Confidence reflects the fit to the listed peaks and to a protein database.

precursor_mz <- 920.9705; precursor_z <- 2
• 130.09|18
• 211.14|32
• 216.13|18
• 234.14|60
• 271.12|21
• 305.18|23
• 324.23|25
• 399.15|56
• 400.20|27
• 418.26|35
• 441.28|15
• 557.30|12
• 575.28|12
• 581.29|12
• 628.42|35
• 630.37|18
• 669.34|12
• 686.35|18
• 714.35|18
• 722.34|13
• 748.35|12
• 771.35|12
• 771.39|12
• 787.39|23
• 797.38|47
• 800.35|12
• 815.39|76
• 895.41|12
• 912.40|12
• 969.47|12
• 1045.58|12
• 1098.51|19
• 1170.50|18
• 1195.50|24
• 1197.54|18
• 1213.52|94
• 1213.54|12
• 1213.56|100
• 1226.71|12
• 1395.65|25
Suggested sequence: WGRGQETPGEDPLLASK
Confidence: good
Other candidates: n/a
Mods: none
Formula: C80H125N23O27
Cleavages seen: 7 of 16
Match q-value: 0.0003
Stretches of unproven order: W1-R3, G4-T7, P8-E10, P12-L13, S16-K17
Peak assignments:
• 130.09|18 [unknown]
• 211.14|32 [unknown]
• 216.13|18 [y2-H2O]
• 234.14|60 [y2]
• 271.12|21 [unknown]
• 305.18|23 [y3]
• 324.23|25 [unknown]
• 399.15|56 [internal-PGED]
• 400.20|27 [b3]
• 418.26|35 [y4]
• 441.28|15 [unknown]
• 557.30|12 [unknown]
• 575.28|12 [unknown]
• 581.29|12 [unknown]
• 628.42|35 [y6]
• 630.37|18 [unknown]
• 669.34|12 [unknown]
• 686.35|18 [unknown]
• 714.35|18 [unknown]
• 722.34|13 [unknown]
• 748.35|12 [unknown]
• 771.35|12 [unknown]
• 771.39|12 [unknown]
• 787.39|23 [unknown]
• 797.38|47 [b7-H2O]
• 800.35|12 [unknown]
• 815.39|76 [b7]
• 895.41|12 [b8-NH3]
• 912.40|12 [unknown]
• 969.47|12 [unknown]
• 1045.58|12 [unknown]
• 1098.51|19 [b10]
• 1170.50|18 [unknown]
• 1195.50|24 [b11-H2O]
• 1197.54|18 [unknown]
• 1213.52|94 [b11]
• 1213.54|12 [unknown]
• 1213.56|100 [unknown]
• 1226.71|12 [unknown]
• 1395.65|25 [unknown]

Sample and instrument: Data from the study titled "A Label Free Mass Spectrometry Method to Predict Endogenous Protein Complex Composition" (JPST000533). The sample originates from Arabidopsis thaliana. Digested with trypsin.